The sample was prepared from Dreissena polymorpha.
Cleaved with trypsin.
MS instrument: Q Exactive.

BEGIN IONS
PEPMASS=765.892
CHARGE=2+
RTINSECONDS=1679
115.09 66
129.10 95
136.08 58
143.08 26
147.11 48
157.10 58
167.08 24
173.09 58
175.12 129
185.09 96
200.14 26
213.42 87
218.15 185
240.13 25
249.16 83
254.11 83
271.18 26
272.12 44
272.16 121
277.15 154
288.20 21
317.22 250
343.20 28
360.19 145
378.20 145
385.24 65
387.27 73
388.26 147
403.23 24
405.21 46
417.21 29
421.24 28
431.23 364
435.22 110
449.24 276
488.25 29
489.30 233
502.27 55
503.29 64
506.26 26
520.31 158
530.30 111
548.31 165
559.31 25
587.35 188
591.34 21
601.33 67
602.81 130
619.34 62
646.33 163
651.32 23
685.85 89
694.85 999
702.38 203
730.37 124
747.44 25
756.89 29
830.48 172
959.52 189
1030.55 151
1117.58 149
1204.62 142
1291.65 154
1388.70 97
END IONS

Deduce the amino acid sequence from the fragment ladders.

For the precursor at m/z 765.892 in charge state 2+, the neutral mass is 1529.769 Da.

y ions in order from the C-terminus, measured from water plus a proton (19.018):
y1 175.12: +156.10 = R
y2 288.20: +113.08 = L/I
y3 387.27: +99.07 = V
y5 587.35: +200.08 = possibly A + E
y6 702.38: +115.03 = D
y7 830.48: +128.10 = K
y8 959.52: +129.04 = E
y9 1030.55: +71.03 = A
y10 1117.58: +87.03 = S
y11 1204.62: +87.04 = S
y12 1291.65: +87.03 = S
y13 1388.70: +97.05 = P
End of the y ladder to MH+: 142.08 = a gap consistent with A + A

b series, N-terminal residue first, counted from a proton (1.007):
b2 143.08: +142.07 = a gap consistent with A + A
b3 240.13: +97.05 = P

So far the sequence reads [gap 142.07]PSSSAEKD[gap 200.08]VLR, with masses in place of the unread parts. I and L are not distinguished.

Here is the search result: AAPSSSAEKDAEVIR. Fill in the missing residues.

AA accounts for the 142.07 gap (calc. 142.074).
AE accounts for the 200.08 gap (calc. 200.080).
The whole peptide comes to 1529.769 Da, against 1529.769 measured.

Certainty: 0.99
Ion assignments: y13^2 = 694.85, y6 = 702.38, y8 = 959.52, y5 = 587.35, y7 = 830.48, y12^2 = 646.33, y12 = 1291.65, y9 = 1030.55, y10 = 1117.58, y11 = 1204.62, y11^2 = 602.81, y1 = 175.12, y14^2 = 730.37, y13 = 1388.70, internal-PS = 185.09, y13-18^2 = 685.85, internal-PSS-18 = 254.11, y3 = 387.27, a2 = 115.09, internal-PS-28 = 157.10, internal-PSS = 272.12, p-18^2 = 756.89, b2 = 143.08, y2-17 = 271.18, b3 = 240.13, y10^2 = 559.31, internal-PS-18 = 167.08, y2 = 288.20